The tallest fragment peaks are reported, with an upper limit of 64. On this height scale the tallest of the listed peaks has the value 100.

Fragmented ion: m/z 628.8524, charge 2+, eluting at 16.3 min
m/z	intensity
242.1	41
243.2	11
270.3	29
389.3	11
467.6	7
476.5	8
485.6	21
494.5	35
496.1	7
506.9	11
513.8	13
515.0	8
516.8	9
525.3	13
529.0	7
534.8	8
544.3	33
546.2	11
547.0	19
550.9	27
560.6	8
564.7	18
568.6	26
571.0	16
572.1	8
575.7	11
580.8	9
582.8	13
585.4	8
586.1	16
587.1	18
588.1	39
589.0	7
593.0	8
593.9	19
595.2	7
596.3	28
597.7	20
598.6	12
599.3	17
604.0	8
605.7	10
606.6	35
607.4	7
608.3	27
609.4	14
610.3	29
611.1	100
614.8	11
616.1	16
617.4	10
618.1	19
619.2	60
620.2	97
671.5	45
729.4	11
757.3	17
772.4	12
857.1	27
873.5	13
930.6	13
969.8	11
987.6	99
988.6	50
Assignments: 389.3 (y4); 671.5 (y7 +PGK); 772.4 (y8 +T); 873.5 (y9 +T); 930.6 (y10 +G); 987.6 (y11 +G); 494.5 (y11^2+); 544.3 (y12^2+ +V); 270.3 (b2 +[Carbamidomethyl]-LV); 467.6 (b5-H2O); 242.1 (a2); 620.2 (parent-H2O^2+); 988.6 (y11 isotope)
Peptide call: [Carbamidomethyl]-LVGGTTPGKGGQK
Probability correct: 0.50
Runners-up: none found

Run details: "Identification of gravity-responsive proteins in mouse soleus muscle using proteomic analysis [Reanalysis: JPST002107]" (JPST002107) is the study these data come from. Sampled organism(s): Mus musculus. Enzyme: trypsin. Fragmentation was carried out by CID, with LTQ Orbitrap Elite as the instrument. Low-resolution MS/MS; allow 0.5 m/z on fragment masses.